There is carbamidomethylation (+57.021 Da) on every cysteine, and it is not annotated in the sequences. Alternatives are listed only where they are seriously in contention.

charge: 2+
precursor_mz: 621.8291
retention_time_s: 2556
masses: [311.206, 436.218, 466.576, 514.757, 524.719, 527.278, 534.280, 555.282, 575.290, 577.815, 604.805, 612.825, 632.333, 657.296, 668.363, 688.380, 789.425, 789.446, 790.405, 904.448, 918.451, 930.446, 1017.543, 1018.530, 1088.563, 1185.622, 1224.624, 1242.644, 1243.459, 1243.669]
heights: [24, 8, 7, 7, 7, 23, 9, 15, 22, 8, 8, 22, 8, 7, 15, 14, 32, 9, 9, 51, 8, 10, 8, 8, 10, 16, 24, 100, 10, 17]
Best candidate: GPAIDTIQNTGR
Confidence: 0.99
Monoisotopic mass: 1241.6364 Da; Mass error: +5.8 ppm; Backbone bonds with an ion: 7 of 11; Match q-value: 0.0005; Protein match: Uncharacterized protein (A0A6M4B9V7); Position in protein: 122-133; Observed mass: 1241.644 Da
Explained peaks: 1242.64: prec; 904.45: y8; 789.43: y7; 575.29: y5; 612.83: prec-H2O++; 1185.62: y11; 668.36: b7; 555.28: b6; 688.38: y6; 1088.56: y10; 436.22: b5-H2O; 1017.54: y9

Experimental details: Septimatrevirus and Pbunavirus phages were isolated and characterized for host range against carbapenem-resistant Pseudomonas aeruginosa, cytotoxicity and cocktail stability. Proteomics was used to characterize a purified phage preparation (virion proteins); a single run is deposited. The digestion used trypsin. The mass spectrometer was timsTOF HT.